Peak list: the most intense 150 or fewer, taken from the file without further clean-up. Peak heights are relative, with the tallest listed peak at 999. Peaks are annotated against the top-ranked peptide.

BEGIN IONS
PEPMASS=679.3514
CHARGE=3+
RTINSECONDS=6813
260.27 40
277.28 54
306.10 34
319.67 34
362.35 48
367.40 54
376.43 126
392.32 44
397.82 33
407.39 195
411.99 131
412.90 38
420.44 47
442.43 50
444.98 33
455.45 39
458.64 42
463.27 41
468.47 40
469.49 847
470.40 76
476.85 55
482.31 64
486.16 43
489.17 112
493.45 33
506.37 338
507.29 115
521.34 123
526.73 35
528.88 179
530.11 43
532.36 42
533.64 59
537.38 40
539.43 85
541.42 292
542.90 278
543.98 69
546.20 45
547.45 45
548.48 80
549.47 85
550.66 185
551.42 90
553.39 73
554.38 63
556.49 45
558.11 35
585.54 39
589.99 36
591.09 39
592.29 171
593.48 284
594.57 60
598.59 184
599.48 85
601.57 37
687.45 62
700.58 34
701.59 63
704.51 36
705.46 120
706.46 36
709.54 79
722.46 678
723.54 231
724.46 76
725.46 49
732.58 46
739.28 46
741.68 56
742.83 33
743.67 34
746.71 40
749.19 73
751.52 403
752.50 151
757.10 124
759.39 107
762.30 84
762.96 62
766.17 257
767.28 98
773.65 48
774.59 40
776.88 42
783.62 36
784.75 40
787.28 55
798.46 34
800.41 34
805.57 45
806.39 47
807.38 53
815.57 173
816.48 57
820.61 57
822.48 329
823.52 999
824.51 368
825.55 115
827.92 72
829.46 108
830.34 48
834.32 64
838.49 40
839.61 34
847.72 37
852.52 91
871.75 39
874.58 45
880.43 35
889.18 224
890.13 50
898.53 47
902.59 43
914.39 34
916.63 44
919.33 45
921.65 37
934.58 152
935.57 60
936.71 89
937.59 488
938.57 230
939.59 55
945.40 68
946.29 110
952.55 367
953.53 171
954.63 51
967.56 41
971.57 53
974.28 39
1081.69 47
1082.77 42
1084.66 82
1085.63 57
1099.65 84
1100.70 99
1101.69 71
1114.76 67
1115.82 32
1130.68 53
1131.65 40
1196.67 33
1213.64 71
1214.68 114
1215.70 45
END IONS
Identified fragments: 260.27 is y2, 367.40 is b3, 376.43 is b7 2+, 407.39 is y3, 411.99 is b8 2+, 469.49 is b9 2+, 482.31 is b4, 506.37 is y4, 507.29 is y4 iso1, 521.34 is b5-H2O, 539.43 is b5, 541.42 is y9-H2O 2+, 542.90 is b10 2+, 550.66 is y9 2+, 705.46 is y6-NH3, 706.46 is y6-NH3 iso1, 722.46 is y6, 751.52 is b7, 752.50 is b7 iso1, 757.10 is b14-H2O 2+, 766.17 is b14 2+, 815.57 is b15 2+, 822.48 is b8, 823.52 is y7, 824.51 is y7 iso1, 889.18 is b16 2+, 934.58 is y8-H2O, 935.57 is y8-H2O iso1, 936.71 is b17-H2O 2+, 937.59 is b9, 938.57 is b9 iso1, 952.55 is y8, 953.53 is y8 iso1, 1084.66 is b10, 1085.63 is b10 iso1, 1099.65 is y9, 1213.64 is b11, 1214.68 is y10, 1215.70 is y10 iso1
Match: PIRDGVIADFETSEVM[Oxidation]LK
How sure: 99%
Mass error: +1.4 ppm; Share of listed intensity explained: 57%; Bond coverage: 12 of 17; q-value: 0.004; Protein match: Cell shape-determining protein MreB (mreB, A0A1Z3N8Z0); Precursor neutral mass: 2035.032 Da; Stretches of unproven order: P1-R3, V6-I7, S13-E14, L17-K18

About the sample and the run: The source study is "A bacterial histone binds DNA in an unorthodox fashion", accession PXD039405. Experimental condition: organism: Bdellovibrio bacteriovorus; material: cells; extract: sucrose gradient top fraction (soluble cytosolic proteins); method: LTQ Orbitrap Velos, CID, 120 min stepped gradient. The sample was digested using trypsin. How were the ions fragmented? By CID. Fragment masses are of low resolution, good to about 0.5 m/z.